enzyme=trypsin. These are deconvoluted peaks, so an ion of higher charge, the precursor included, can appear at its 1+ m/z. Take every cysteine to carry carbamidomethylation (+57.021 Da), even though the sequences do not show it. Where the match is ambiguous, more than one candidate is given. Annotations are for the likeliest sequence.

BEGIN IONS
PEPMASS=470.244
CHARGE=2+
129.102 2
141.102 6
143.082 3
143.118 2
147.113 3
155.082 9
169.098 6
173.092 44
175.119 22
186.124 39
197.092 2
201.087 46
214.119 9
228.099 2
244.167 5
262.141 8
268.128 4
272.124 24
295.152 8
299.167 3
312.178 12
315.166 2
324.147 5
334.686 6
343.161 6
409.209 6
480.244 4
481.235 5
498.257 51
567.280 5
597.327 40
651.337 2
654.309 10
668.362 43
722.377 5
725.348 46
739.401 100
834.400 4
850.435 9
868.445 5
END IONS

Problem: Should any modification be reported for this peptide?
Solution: No, nothing to report.

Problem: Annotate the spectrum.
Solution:
175.119,y1
312.178,y2
498.257,y3
597.327,y4
299.167,y4²⁺
668.362,y5
334.686,y5²⁺
739.401,y6
868.445,y7
201.087,b2
272.124,b3
343.161,b4
295.152,y2-NH3
480.244,y3-H2O
481.235,y3-NH3
651.337,y5-NH3
722.377,y6-NH3
850.435,y7-H2O
173.092,a2
315.166,a4
143.082,int(AA)
324.147,int(WH)

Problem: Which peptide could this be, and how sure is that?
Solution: AEAAVWHR (99%)

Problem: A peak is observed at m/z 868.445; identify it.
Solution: It is y7 at m/z 868.445: the last 7 residues (EAAVWHR), charge 1+.

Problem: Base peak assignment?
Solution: m/z 739.401 is labelled y6, which refers to the last 6 residues (AAVWHR), charge 1+.

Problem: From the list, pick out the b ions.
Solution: b2, b3 and b4.

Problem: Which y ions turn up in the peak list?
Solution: y1, y2, y3, y4, y5, y6 and y7.